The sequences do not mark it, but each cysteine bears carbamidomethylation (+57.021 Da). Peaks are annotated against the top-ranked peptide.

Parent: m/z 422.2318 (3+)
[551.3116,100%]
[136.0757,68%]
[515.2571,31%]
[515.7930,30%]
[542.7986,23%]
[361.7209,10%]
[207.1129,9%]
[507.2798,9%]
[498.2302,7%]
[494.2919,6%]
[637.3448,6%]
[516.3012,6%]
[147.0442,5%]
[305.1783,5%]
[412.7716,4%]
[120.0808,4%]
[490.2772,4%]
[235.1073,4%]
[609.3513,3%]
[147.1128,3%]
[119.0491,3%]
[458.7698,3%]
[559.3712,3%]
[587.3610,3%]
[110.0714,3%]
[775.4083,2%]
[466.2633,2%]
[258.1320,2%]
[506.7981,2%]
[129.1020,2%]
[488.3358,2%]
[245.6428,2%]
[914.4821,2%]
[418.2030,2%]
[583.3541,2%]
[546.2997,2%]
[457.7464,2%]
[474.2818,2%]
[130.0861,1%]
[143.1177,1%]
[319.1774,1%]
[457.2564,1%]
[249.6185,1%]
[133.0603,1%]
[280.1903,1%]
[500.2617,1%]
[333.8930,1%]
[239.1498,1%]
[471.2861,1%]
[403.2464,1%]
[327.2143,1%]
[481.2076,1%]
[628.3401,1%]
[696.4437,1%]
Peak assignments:
133.0603 y1
418.2030 y3
515.2571 y4
258.1320 y4(2+)
628.3401 y5
775.4083 y6
466.2633 y7(2+)
515.7930 y8(2+)
551.3116 y9(2+)
235.1073 b2
490.2772 b4
245.6428 b4(2+)
637.3448 b5
319.1774 b5(2+)
498.2302 y4-NH3
249.6185 y4-NH3(2+)
914.4821 y7-NH3
457.2564 y7-H2O(2+)
457.7464 y7-NH3(2+)
507.2798 y8-NH3(2+)
542.7986 y9-NH3(2+)
207.1129 a2
609.3513 a5
327.2143 internal AVR
403.2464 internal VRF
474.2818 internal AVRF
120.0808 immonium F
136.0757 immonium Y
Candidate: YAVRFIPREN
Match confidence: 99%
Modified residues: none
Precursor error: +0.9 ppm
Protein match: Filamin-A (FLNA, P21333)
Order taken from the database: R8-E9

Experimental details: organism=Homo sapiens. Fragmentation type: HCD.